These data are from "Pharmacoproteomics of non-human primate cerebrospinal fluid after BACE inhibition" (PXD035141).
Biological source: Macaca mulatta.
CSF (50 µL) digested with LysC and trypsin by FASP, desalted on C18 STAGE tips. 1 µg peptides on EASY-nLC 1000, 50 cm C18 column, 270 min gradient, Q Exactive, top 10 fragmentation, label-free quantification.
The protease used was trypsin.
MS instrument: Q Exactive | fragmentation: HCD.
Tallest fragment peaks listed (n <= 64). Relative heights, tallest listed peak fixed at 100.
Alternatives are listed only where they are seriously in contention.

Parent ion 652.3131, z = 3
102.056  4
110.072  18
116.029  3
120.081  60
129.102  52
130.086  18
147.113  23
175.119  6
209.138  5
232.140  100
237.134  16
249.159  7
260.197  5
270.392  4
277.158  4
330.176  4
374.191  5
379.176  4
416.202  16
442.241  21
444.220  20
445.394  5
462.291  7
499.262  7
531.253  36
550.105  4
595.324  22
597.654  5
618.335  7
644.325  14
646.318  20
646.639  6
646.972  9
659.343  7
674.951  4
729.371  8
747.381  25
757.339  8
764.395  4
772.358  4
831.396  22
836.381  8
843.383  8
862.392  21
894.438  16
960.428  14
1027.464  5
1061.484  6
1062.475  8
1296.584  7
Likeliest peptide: RAVDGFTFTEGDKSPDGR
Posterior probability: 99%
Error: -0.3 ppm; Matched intensity: 65%; Order taken from the database: R1-D4, G11-D12, P15-D16
Peak annotations: 102.056: imm E, 120.081: imm F, 175.119: y1, 232.140: y2, 330.176: y6^2+, 374.191: b7^2+, 379.176: y7-NH3^2+, 416.202: y8^2+, 442.241: b4, 444.220: y4, 499.262: b5, 531.253: y5, 618.335: a6, 646.318: b6, 646.639: precursor-NH3^3+, 646.972: precursor-NH3^3+ iso1, 659.343: y6, 729.371: b7-H2O, 747.381: b7, 757.339: y14^2+, 831.396: y8, 862.392: b16^2+, 894.438: b8, 960.428: y9, 1061.484: y10, 1296.584: b12